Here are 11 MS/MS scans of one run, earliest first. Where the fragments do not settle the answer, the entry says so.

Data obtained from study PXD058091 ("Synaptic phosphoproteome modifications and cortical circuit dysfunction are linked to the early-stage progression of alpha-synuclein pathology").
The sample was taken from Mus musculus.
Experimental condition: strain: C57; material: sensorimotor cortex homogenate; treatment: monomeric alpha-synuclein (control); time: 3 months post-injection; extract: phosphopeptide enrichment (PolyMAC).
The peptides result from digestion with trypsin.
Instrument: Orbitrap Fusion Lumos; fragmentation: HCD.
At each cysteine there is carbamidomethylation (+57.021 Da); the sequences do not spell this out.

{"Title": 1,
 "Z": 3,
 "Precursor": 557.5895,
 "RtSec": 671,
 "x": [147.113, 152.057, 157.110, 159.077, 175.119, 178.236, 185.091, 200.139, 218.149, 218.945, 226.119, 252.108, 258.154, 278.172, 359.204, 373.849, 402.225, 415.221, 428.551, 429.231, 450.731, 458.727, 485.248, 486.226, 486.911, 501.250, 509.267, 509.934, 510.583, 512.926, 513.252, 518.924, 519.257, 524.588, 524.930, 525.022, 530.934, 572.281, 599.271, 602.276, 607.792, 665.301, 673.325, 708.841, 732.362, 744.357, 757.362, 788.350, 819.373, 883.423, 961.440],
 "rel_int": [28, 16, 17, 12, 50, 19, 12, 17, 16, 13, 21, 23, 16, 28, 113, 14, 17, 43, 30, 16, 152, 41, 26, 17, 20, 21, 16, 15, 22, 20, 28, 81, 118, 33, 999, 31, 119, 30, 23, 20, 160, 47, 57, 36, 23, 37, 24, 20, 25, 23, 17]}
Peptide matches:
- RRLETEDTSGS(ph)PSR, 0.95
- RRLETEDTS(ph)GSPSR, 0.05
Peaks accounted for for the leading candidate:
mz,ion
157.110,b2^2
175.119,y1
185.091,internal-PS
278.172,b4^2
359.204,y3
450.731,b7^2
485.248,y5-98
501.250,b8^2
524.930,precursor-98^3
572.281,y6-98
607.792,b11-98^2
673.325,y7-98
708.841,y13-98^2
788.350,y8-98
883.423,b7-17

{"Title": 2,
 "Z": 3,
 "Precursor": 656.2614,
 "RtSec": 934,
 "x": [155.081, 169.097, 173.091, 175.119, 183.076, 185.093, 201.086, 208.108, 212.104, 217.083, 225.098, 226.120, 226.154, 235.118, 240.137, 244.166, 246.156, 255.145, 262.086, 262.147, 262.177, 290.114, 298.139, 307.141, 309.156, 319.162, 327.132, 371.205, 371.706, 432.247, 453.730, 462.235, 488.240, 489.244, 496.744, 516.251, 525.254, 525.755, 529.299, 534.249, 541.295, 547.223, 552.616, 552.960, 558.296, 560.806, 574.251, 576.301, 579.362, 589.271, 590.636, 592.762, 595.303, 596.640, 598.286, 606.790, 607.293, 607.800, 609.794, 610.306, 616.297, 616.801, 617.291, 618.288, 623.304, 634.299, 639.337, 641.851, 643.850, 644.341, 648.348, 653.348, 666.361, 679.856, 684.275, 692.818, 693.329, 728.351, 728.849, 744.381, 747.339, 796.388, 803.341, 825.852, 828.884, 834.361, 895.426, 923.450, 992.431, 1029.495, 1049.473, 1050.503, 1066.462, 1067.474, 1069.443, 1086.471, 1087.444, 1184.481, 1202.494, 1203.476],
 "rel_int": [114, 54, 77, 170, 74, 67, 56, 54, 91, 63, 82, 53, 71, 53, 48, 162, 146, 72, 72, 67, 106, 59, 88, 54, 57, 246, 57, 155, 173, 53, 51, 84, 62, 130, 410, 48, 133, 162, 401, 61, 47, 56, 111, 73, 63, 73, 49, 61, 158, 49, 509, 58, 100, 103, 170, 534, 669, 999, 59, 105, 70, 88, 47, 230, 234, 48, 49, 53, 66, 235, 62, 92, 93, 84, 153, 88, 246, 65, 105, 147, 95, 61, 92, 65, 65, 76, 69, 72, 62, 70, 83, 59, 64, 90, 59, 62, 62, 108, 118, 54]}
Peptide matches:
- EAELS(ph)HPSSDSEENEAR, 0.40
- EAELSHPSS(ph)DSEENEAR, 0.30
- EAELSHPS(ph)SDSEENEAR, 0.20
Peaks accounted for for the leading candidate:
mz,ion
173.091,a2
175.119,y1
183.076,b2-18
201.086,b2
246.156,y2
489.244,y4
618.288,y5
747.339,y6
834.361,y7
1202.494,y11-18
1203.476,y11-17

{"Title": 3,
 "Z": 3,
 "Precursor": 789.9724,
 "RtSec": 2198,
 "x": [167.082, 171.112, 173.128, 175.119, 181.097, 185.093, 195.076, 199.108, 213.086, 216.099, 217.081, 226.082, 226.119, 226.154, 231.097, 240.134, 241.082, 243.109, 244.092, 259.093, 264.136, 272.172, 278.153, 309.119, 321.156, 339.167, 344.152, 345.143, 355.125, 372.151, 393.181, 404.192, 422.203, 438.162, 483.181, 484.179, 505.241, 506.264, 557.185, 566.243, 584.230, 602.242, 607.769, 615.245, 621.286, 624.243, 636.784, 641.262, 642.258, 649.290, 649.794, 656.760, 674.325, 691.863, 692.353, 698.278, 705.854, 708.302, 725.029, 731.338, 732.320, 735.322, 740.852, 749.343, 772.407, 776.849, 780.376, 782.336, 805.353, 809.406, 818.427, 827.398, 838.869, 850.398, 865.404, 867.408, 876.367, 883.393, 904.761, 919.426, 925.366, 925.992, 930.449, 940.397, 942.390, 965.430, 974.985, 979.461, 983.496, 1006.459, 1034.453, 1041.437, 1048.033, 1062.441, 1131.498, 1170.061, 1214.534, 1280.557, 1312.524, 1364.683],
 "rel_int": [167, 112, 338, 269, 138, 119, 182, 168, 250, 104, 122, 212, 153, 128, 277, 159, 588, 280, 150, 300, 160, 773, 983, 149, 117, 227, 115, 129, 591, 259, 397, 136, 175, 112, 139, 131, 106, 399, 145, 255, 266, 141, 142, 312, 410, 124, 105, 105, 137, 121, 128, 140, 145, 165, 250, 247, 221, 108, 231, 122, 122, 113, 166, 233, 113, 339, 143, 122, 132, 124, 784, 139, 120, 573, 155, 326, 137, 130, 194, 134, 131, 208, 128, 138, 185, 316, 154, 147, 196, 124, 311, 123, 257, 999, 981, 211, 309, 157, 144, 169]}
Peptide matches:
- EENQTGPTTT(ph)PS(ph)DTQDLDMK, 0.85
- EENQTGPT(ph)TTPS(ph)DTQDLDMK, 0.10
Peaks accounted for for the leading candidate:
mz,ion
231.097,a2
241.082,b2-18
259.093,b2
278.153,y2
345.143,a3
355.125,b3-18
372.151,internal-ENQ
393.181,y3
483.181,b4-18
506.264,y4
584.230,b5-18
602.242,b5
615.245,y10^2
621.286,y5
656.760,y11-98^2
731.338,y6-18
732.320,y6-17
749.343,y6
850.398,y7
940.397,b9-18
965.430,y8
1034.453,y9-98
1131.498,y10-98
1312.524,y11-98

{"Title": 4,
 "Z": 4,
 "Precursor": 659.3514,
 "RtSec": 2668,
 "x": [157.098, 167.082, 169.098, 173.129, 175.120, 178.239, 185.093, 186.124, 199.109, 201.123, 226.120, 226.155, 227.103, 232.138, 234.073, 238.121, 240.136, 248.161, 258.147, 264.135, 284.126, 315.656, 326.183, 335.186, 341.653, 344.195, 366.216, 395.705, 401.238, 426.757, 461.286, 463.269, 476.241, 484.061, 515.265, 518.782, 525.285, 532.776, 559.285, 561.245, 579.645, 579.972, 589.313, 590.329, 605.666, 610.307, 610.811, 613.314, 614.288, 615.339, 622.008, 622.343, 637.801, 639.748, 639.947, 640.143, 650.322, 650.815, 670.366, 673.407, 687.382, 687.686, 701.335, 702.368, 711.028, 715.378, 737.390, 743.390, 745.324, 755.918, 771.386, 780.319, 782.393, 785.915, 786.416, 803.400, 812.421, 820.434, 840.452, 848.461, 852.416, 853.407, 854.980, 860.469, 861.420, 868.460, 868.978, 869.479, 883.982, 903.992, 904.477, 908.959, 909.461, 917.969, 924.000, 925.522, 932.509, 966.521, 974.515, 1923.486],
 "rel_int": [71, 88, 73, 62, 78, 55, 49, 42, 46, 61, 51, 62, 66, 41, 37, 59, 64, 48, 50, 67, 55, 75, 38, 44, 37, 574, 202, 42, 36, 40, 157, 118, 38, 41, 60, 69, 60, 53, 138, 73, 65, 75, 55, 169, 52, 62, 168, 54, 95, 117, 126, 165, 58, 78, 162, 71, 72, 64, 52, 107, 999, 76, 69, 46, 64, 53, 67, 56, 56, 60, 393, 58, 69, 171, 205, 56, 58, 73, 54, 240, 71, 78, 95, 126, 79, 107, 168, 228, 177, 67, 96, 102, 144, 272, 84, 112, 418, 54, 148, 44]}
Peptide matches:
- KPAS(ph)PPLPAGQQERPSLIPETGRK, 0.99
Peaks accounted for:
mz,ion
157.098,internal-PS-28
167.082,internal-PS-18
169.098,internal-PA
173.129,internal-SL-28
185.093,internal-PS
199.109,internal-PE-28
201.123,internal-SL
226.120,internal-PAG
226.155,b2
227.103,internal-PE
232.138,b5-98^2
335.186,y6-18^2
344.195,y6^2
366.216,b4-98
461.286,y4
463.269,b5-98
561.245,b5
590.329,y5
622.008,y17^3
622.343,y17^3 iso1
673.407,b7-98
687.382,y6
743.390,a7
755.918,y13^2
771.386,b7
848.461,y15^2
852.416,b16-18^2
861.420,b16^2
868.978,b17-98^2
869.479,b17-98^2 iso1
883.982,y16^2
908.959,b17-18^2
909.461,b17-17^2
917.969,b17^2
924.000,y17-17^2
925.522,b18-98^2
932.509,y17^2
974.515,b18^2

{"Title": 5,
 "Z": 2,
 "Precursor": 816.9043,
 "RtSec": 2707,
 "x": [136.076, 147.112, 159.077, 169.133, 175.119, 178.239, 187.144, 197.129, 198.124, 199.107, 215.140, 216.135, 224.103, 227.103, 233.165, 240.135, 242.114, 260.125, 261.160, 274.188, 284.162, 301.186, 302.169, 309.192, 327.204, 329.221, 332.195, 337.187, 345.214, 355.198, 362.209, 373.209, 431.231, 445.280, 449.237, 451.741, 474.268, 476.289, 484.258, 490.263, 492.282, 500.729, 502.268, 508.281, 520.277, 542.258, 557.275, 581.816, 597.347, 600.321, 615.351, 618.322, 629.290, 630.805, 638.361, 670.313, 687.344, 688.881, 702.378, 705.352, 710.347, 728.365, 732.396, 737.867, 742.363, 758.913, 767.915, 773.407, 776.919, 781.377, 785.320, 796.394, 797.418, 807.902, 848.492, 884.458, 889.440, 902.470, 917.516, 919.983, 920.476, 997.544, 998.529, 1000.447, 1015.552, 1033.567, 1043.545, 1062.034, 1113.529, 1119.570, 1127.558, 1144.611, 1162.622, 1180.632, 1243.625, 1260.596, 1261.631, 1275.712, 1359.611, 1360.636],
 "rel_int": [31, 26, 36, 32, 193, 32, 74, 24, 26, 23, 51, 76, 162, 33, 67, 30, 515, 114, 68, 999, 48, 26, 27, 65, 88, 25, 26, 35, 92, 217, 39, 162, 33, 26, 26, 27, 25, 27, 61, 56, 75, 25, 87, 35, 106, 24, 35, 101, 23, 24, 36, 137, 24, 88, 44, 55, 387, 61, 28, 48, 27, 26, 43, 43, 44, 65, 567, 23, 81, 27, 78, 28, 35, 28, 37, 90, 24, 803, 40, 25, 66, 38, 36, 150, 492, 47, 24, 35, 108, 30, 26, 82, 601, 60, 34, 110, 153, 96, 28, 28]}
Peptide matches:
- ASTIFLS(ph)KSQTDVR, 0.60
- ASTIFLSKS(ph)QTDVR, 0.40
Peaks accounted for for the leading candidate:
mz,ion
159.077,b2
175.119,y1
187.144,internal-TI-28
197.129,internal-TI-18
198.124,internal-KS-18
215.140,internal-TI
216.135,internal-KS
233.165,internal-IF-28
242.114,b3-18
260.125,b3
261.160,internal-IF
274.188,y2
284.162,internal-STI-18
302.169,internal-STI
345.214,a4
355.198,b4-18
362.209,internal-TIF
373.209,b4
449.237,internal-STIF
451.741,y8-98^2
490.263,y4
492.282,a5
500.729,y8^2
502.268,b5-18
508.281,y9-98^2
520.277,b5
557.275,y9^2
581.816,y10-98^2
615.351,b6-18
618.322,y5
630.805,y10^2
638.361,y11-98^2
687.344,y11^2
688.881,y12-98^2
702.378,b7-98
705.352,y6
732.396,y13-98^2
737.867,y12^2
767.915,precursor-98^2
781.377,y13^2
807.902,precursor-18^2
902.470,y8-98
917.516,b9-98
1000.447,y8
1015.552,y9-98
1113.529,y9
1162.622,y10-98
1260.596,y10
1261.631,b12-98
1275.712,y11-98
1359.611,b12

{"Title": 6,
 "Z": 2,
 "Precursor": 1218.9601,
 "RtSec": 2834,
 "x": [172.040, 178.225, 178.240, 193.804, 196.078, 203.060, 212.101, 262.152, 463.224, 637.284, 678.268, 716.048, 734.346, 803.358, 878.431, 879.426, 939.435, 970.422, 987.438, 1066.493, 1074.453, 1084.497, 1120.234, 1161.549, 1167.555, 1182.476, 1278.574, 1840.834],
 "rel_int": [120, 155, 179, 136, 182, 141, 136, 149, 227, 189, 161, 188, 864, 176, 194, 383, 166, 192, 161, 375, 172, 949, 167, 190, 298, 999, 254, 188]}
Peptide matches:
- GSDYS(ph)WSYQTPPSS(ph)PSSSNSR, 0.20
- GSDYSWSYQT(ph)PPSS(ph)PSSSNSR, 0.15
- GS(ph)DYSWSYQTPPSS(ph)PSSSNSR, 0.15
- GSDYSWS(ph)YQTPPSS(ph)PSSSNSR, 0.15
Peaks accounted for for the leading candidate:
mz,ion
262.152,y2
463.224,y4
637.284,y6
734.346,y7
803.358,y8-98
987.438,y10-98
1084.497,y11-98
1182.476,y11

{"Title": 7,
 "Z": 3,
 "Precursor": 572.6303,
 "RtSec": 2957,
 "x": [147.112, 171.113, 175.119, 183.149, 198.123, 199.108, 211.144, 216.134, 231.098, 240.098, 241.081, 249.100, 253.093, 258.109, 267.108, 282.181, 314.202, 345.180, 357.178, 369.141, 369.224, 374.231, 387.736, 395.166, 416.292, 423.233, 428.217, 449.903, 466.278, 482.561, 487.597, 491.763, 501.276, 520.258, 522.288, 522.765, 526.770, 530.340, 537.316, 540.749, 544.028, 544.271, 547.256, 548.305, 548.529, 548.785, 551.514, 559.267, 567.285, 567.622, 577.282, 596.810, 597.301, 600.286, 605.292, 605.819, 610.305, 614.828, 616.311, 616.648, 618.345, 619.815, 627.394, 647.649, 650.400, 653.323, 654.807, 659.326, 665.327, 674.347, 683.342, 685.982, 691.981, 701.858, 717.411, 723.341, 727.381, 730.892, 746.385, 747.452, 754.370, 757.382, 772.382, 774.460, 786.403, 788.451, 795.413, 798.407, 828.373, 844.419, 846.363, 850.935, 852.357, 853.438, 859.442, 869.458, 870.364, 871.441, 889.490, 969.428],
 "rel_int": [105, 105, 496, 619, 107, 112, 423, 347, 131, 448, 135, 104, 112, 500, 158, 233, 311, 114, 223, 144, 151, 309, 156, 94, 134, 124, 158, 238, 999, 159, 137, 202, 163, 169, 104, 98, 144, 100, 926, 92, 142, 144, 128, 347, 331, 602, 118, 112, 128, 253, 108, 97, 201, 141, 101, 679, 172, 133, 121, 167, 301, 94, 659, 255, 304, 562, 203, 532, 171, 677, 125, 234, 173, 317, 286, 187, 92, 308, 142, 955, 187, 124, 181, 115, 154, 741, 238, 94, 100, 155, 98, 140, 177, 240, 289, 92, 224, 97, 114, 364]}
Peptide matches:
- KTSS(ph)LDSAVPIAPPPR, 0.30
- KT(ph)SSLDSAVPIAPPPR, 0.30
- KTS(ph)SLDSAVPIAPPPR, 0.20
- KTSSLDS(ph)AVPIAPPPR, 0.05
Peaks accounted for for the leading candidate:
mz,ion
175.119,y1
282.181,internal-PIA
369.224,y3
374.231,y7^2
466.278,y4
537.316,y5
650.400,y6
665.327,b13-18^2
747.452,y7
772.382,b8-98
852.357,b8-18
870.364,b8
969.428,b9

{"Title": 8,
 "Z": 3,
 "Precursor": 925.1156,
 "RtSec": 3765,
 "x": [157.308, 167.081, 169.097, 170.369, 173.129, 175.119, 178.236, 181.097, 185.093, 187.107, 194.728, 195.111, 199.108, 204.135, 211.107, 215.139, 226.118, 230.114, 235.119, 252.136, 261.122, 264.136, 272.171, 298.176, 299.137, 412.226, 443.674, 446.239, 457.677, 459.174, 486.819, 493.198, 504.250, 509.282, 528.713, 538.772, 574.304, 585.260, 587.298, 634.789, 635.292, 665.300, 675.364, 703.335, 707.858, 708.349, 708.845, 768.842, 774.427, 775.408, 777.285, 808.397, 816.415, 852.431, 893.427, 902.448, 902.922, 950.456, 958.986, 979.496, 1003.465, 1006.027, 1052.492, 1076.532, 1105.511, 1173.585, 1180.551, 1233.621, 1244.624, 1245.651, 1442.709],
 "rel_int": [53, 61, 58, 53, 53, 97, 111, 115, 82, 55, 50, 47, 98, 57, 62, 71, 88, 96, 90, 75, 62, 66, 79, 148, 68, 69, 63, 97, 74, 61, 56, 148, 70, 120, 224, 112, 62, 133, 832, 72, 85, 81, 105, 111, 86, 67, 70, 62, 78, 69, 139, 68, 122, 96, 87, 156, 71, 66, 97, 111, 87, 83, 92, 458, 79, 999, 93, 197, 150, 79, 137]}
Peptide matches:
- SPLLSASHSGNVT(ph)PTAPPYLQESSPR, 0.35
- SPLLS(ph)ASHSGNVTPTAPPYLQESSPR, 0.25
- SPLLSAS(ph)HSGNVTPTAPPYLQESSPR, 0.15
- SPLLSASHS(ph)GNVTPTAPPYLQESSPR, 0.05
Peaks accounted for for the leading candidate:
mz,ion
167.081,b2-18
169.097,internal-AP
175.119,y1
181.097,internal-PT-18
185.093,b2
195.111,internal-PP
199.108,internal-PT
261.122,internal-PY
272.171,y2
298.176,b3
446.239,y4
538.772,y9^2
587.298,y10^2
703.335,y6
775.408,b8-18
816.415,y7
979.496,y8
1076.532,y9
1173.585,y10
1233.621,b13-98
1244.624,y11
1442.709,y13

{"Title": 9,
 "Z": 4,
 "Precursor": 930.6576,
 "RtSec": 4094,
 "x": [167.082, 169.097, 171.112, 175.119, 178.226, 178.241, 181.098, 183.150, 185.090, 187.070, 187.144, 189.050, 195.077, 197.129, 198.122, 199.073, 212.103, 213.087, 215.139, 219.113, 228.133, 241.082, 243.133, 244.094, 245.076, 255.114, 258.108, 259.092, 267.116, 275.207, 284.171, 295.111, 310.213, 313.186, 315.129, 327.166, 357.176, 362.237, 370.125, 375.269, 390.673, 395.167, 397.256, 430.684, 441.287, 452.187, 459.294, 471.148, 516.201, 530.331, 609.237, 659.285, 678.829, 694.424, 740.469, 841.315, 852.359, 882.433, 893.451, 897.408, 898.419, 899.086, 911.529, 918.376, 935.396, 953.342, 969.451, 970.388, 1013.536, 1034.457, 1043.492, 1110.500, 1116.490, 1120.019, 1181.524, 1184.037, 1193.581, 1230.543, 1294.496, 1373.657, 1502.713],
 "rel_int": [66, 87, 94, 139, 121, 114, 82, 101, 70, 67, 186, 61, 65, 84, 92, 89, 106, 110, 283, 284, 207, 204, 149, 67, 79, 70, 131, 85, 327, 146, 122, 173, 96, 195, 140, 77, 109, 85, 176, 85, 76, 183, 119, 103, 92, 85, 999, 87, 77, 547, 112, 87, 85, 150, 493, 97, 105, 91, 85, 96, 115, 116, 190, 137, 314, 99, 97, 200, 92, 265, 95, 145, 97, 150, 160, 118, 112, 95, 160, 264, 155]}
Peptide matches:
- YMAENPTAGVVQEEEEDNLEYDS(ph)DGNPIAPSKK, 0.85
Peaks accounted for:
mz,ion
215.139,y6^3
228.133,internal-AGV
267.116,a2
275.207,y2
295.111,b2
313.186,internal-PSK
315.129,internal-AEN
327.166,internal-PTAG
357.176,internal-VQE
362.237,y3
441.287,y4-18
459.294,y4
530.331,y5
609.237,b5
740.469,y7
911.529,y9
918.376,b9-17
935.396,b9
1034.457,b10
1116.490,b11-17
1373.657,y13-98
1502.713,y14-98

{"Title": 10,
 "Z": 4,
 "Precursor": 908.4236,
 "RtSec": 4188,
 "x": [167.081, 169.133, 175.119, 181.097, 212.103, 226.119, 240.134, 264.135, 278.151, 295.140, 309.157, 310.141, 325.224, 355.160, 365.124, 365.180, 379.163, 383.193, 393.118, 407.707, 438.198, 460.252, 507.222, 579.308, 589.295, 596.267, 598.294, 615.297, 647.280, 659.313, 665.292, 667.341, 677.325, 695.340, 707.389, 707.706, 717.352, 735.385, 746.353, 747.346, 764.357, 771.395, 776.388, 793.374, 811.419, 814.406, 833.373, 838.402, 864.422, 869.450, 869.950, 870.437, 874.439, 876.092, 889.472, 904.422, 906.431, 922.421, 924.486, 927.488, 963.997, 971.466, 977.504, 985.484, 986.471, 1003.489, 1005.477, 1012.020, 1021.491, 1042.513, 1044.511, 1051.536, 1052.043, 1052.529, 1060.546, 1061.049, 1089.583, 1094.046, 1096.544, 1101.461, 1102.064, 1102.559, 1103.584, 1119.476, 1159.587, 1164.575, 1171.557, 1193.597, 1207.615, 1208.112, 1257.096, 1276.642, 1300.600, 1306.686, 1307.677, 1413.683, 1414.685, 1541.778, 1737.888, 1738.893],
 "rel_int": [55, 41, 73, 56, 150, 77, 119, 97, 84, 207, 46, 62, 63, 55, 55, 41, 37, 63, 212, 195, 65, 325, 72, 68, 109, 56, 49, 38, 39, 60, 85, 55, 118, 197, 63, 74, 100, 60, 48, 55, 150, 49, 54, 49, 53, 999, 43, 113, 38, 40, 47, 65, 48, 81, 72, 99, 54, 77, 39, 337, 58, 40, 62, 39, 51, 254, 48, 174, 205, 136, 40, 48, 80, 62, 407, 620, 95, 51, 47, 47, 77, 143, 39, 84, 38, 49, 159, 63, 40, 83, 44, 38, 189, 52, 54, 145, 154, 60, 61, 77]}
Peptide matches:
- EKS(ph)PPDQSAVPNT(ph)PPSTPVKLEEDLPQEPTSR, 0.85
- EKSPPDQS(ph)AVPNT(ph)PPSTPVKLEEDLPQEPTSR, 0.15
Peaks accounted for for the leading candidate:
mz,ion
175.119,y1
212.103,internal-PN
226.119,internal-PQ
240.134,b2-18
310.141,internal-PPD
325.224,internal-PVK
355.160,internal-PQE
383.193,internal-PPST
393.118,internal-PNT(ph)
407.707,y7^2
438.198,internal-PPDQ
460.252,y4
589.295,y5
596.267,internal-PPDQSA
717.352,y6
764.357,b7-98
771.395,y13^2
814.406,y7
869.450,y15^2
869.950,y15^2 iso1
922.421,b9-98
927.488,y8
1012.020,y18^2
1021.491,b10-98
1042.513,y9
1051.536,y19-18^2
1052.043,y19-17^2
1060.546,y19^2
1061.049,y19^2 iso1
1101.461,b10-18
1102.064,y20-98^2
1102.559,y20-98^2 iso1
1119.476,b10
1171.557,y10
1207.615,y22-98^2
1208.112,y22-98^2 iso1
1300.600,y11
1413.683,y12
1414.685,y12 iso1
1541.778,y13
1737.888,y15
1738.893,y15 iso1

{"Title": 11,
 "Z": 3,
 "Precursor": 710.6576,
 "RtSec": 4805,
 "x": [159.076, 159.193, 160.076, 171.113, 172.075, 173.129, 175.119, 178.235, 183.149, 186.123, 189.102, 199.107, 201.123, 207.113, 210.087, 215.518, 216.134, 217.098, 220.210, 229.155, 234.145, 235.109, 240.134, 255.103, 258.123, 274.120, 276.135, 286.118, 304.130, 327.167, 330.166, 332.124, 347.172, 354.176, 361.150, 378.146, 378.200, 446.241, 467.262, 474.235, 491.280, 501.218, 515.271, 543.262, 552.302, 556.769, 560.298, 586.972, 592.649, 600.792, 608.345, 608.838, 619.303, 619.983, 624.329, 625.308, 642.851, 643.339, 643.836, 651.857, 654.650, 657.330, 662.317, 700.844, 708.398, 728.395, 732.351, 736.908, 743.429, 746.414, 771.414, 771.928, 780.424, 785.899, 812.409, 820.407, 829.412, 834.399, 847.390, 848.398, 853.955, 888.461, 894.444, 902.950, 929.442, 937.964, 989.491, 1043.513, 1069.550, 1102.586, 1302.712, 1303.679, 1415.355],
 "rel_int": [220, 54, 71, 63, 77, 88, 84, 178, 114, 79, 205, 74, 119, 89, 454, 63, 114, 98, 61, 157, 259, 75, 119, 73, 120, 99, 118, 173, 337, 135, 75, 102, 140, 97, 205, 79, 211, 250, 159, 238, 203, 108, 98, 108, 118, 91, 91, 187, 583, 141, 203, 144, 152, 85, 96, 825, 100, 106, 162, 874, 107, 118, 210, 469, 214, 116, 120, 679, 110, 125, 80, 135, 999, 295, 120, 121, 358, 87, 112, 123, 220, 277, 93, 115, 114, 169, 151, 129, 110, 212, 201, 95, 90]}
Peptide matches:
- ASS(ph)FSGISILTRGDS(ph)IGSSK, 0.75
- AS(ph)SFSGISILTRGDS(ph)IGSSK, 0.25
Peaks accounted for for the leading candidate:
mz,ion
159.076,b2
171.113,internal-GI
173.129,internal-IS-28
201.123,internal-IS
207.113,internal-FS-28
216.134,y2-18
217.098,internal-FS-18
234.145,y2
235.109,internal-FS
378.200,y4
491.280,y5
560.298,y6-98
600.792,y11^2
608.345,y12-98^2
651.857,y13-98^2
657.330,y12^2
700.844,y13^2
708.398,y14-98^2
732.351,y8-98
736.908,y15-98^2
780.424,y16-98^2
785.899,y15^2
820.407,y16-18^2
829.412,y16^2
853.955,y17-98^2
888.461,y9-98
894.444,y17-17^2
902.950,y17^2
989.491,y10-98
1102.586,y11-98
1302.712,y13-98